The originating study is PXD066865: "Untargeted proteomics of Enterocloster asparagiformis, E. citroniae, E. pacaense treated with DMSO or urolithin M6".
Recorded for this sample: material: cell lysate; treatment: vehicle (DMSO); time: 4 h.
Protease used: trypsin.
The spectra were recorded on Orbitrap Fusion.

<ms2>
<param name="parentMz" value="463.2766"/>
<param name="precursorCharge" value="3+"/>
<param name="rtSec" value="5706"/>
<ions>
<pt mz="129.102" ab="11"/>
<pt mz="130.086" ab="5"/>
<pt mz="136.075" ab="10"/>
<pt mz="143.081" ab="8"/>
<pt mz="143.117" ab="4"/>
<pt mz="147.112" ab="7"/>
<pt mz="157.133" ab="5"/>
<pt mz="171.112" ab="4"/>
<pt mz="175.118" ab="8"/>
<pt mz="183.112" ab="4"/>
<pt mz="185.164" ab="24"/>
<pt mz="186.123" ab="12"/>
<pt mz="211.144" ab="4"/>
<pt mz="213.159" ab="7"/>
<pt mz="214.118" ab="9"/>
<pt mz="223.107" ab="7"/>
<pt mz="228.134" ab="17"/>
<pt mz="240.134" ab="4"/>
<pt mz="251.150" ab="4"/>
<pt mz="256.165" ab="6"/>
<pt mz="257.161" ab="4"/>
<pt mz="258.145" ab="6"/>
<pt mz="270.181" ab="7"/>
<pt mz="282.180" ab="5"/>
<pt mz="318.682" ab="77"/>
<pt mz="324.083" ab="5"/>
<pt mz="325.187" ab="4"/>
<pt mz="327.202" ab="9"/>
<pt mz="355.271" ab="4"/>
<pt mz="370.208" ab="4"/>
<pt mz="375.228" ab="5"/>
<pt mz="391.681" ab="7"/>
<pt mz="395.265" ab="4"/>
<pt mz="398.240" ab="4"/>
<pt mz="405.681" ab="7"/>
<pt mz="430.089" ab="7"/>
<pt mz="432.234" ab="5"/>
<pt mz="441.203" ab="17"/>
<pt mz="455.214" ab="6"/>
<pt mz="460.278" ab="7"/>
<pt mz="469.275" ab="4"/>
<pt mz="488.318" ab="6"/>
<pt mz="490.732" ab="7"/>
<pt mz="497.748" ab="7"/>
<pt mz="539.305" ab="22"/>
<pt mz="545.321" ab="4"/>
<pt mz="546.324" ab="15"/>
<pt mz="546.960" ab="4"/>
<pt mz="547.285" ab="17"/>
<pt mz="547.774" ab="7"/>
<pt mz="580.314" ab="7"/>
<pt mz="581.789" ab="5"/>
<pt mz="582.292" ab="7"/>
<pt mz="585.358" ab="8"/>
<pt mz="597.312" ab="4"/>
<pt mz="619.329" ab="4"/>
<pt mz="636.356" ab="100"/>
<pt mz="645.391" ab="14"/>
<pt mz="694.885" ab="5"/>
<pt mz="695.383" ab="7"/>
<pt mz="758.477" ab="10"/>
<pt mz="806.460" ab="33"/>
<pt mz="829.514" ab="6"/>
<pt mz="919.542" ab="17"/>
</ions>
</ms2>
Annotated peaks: 143.081 -> b2; 143.117 -> LG-CO internal; 171.112 -> LG internal; 175.118 -> y1; 185.164 -> VL-CO internal; 186.123 -> NV-CO internal; 211.144 -> LP internal; 213.159 -> VL internal; 214.118 -> NV internal; 228.134 -> LN internal; 251.150 -> HL internal; 256.165 -> b3; 270.181 -> VLG internal; 318.682 -> y6²⁺; 325.187 -> GLPG internal; 327.202 -> LNV internal; 370.208 -> b4; 375.228 -> y7²⁺; 398.240 -> ALNV internal; 460.278 -> y9²⁺; 469.275 -> b5; 539.305 -> y5; 619.329 -> y6-NH3; 636.356 -> y6; 806.460 -> y8; 919.542 -> y9
Sequence: AALNVLGLPGGHLR
Estimated confidence: high
Molecular formula: C62H106N20O16
Monoisotopic mass: 1386.8096 Da
Error: -1.1 ppm
Explained intensity: 60%
Bonds covered: 9 of 13
Source protein: Putative dihydrodipicolinate synthase (CLOSTASPAR_00848, C0CV47)
Protein positions: 261-274
Organism: [Clostridium] asparagiforme
Stretches of unproven order: G10-L13